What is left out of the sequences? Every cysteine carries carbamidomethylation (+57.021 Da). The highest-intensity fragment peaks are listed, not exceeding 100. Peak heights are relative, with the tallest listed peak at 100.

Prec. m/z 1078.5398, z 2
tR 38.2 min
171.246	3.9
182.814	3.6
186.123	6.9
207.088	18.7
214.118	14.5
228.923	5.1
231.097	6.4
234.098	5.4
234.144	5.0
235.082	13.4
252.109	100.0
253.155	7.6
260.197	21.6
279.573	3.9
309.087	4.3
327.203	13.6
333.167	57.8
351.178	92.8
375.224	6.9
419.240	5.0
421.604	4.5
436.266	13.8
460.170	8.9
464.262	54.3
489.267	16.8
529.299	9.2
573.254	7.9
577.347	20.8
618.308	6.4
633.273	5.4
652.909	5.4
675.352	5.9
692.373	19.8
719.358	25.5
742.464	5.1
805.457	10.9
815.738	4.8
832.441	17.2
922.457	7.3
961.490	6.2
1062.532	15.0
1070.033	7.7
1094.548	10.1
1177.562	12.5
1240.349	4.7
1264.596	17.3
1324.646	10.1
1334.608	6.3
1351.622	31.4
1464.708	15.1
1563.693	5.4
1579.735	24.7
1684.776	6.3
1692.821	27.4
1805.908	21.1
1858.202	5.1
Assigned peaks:
* 186.123 = internal-NV-CO
* 214.118 = internal-NV
* 231.097 = internal-TE
* 234.098 = b2-H2O
* 235.082 = b2-NH3
* 252.109 = b2
* 260.197 = y2
* 327.203 = internal-NVI
* 333.167 = b3-H2O
* 351.178 = b3
* 375.224 = y3
* 436.266 = a4
* 460.170 = internal-TEND
* 464.262 = b4
* 489.267 = y4
* 577.347 = b5
* 618.308 = y5
* 675.352 = b6-NH3
* 692.373 = b6
* 719.358 = y6
* 805.457 = b7
* 832.441 = y7
* 961.490 = y8
* 1062.532 = y9
* 1070.033 = prec-NH3++
* 1094.548 = b10
* 1177.562 = y10
* 1264.596 = y11
* 1324.646 = b12
* 1334.608 = y12-NH3
* 1351.622 = y12
* 1464.708 = y13
* 1579.735 = y14
* 1692.821 = y15
* 1805.908 = y16
Peptide call: HNVIIDLSSDTELTENDLK, probability 98%
PTMs: none
Mass error: +0.3 ppm
Share of listed intensity explained: 85%
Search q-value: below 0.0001
Taxon: Flavobacterium johnsoniae
Measured neutral mass: 2155.065 Da
Order not shown by the fragments: H1-N2, L18-K19

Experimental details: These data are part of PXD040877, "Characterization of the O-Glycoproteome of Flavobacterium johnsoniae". The sample derives from Flavobacterium johnsoniae UW101. The sample: strain: UW101; extract: SDS-PAGE gel bands, trypsin digest. Proteolysis was carried out with trypsin. Acquisition instrument: Orbitrap Fusion Lumos.